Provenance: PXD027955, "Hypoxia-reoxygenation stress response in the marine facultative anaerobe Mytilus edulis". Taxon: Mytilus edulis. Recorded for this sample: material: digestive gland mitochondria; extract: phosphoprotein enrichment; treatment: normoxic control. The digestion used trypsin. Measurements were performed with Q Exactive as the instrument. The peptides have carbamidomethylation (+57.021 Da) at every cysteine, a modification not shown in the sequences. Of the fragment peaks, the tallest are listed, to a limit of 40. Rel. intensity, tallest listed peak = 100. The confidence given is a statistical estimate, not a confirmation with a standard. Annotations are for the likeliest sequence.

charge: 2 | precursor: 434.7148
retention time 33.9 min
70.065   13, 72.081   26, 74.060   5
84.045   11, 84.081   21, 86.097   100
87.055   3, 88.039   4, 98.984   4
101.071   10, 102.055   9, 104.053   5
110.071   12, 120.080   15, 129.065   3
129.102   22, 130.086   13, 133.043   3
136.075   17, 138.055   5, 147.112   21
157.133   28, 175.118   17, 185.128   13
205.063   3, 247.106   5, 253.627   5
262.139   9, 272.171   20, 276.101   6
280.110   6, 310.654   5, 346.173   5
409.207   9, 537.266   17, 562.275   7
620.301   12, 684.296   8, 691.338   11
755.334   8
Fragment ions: 147.112 = y1, 262.139 = y2, 409.207 = y3, 537.266 = y5, 684.296 = y6, 755.334 = y7, 185.128 = b2, 129.102 = y1-H2O, 130.086 = y1-NH3, 620.301 = y6-CH4SO, 691.338 = y7-CH4SO, 157.133 = a2, 101.071 = internal GA-CO, 129.065 = internal GA, 205.063 = internal M(+15.99)G, 276.101 = internal AM(+15.99)G, 84.081 = immonium K-NH3, 86.097 = immonium L/I, 88.039 = immonium D, 104.053 = immonium M, 120.080 = immonium F
Interpretation: LAM(+15.99)GAFDK, 99%
PTMs: oxidation on M3
Theoretical neutral mass: 867.4160 Da
Matched intensity: 65%
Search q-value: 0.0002
Protein match: Medium-chain specific acyl-CoA dehydrogenase, mitochondrial (MEDL_58753, A0A8S3UN61)
Residues: 280-287
Species: Mytilus edulis
Neutral mass: 867.415 Da
Residues whose order the peaks leave open: G4-A5